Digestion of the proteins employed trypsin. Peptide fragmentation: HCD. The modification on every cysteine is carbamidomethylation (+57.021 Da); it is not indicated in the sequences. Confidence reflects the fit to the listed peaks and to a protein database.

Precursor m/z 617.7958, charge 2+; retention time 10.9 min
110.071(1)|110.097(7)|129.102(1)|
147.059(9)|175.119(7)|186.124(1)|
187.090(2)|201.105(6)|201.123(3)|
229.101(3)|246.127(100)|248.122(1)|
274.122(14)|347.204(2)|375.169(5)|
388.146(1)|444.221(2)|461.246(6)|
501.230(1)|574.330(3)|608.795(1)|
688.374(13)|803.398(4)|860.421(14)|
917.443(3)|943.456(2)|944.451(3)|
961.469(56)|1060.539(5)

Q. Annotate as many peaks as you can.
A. [(175.119, "y1"), (347.204, "y3"), (461.246, "y4"), (574.330, "y5"), (688.374, "y6"), (803.398, "y7"), (860.421, "y8"), (961.469, "y9"), (1060.539, "y10"), (274.122, "b2"), (375.169, "b3"), (444.221, "y4-NH3"), (943.456, "y9-H2O"), (944.451, "y9-NH3"), (147.059, "a1"), (246.127, "a2"), (608.795, "parent-H2O++"), (201.123, "internal-VT"), (388.146, "internal-TGDN")]

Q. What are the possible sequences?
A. {"[Carbamyl]-MVTGDNINTAR": "99%"}